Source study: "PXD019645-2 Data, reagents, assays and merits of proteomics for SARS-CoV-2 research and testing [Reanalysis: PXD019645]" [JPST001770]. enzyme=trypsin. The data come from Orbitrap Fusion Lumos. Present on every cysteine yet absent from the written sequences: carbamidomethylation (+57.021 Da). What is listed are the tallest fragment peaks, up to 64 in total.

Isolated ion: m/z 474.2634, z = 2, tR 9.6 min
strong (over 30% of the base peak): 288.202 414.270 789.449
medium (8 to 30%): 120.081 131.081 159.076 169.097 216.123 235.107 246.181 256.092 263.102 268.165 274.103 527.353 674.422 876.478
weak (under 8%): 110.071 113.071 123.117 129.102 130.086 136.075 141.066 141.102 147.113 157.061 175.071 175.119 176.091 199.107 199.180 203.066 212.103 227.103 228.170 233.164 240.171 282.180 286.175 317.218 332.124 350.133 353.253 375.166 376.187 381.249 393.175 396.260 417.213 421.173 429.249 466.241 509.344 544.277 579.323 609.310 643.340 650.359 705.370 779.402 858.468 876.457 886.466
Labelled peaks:
y1 +K: 147.113
y2 +V: 246.181
y3 +A: 317.218
y4 +P: 414.270
y5 +L: 527.353
y6 +F: 674.422
y7 +D: 789.449
y8 +S: 876.478
b2 +AS: 159.076
b3 +D: 274.103
b4 +F: 421.173
y1-H2O: 129.102
y1-NH3: 130.086
y2-H2O: 228.170
y4-H2O: 396.260
y8-H2O: 858.468
b2-H2O: 141.066
b3-H2O: 256.092
a2: 131.081
a4: 393.175
PA-CO internal: 141.102
PA internal: 169.097
SD-CO internal: 175.071
SD internal: 203.066
DF-CO internal: 235.107
DF internal: 263.102
PAV internal: 268.165
LPA internal: 282.180
SDF-H2O internal: 332.124
SDF internal: 350.133
DFL internal: 376.187
LPAV internal: 381.249
FLPA internal: 429.249
imm(F): 120.081
Peptide call: ASDFLPAVK - 99%
Modified residues: none; Molecular formula: C44H70N10O13; Theoretical neutral mass: 946.5124 Da; Error: -0.1 ppm; Bond coverage: 8 of 8; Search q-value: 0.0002; Precursor neutral mass: 946.512 Da; Residues the ladder does not order: none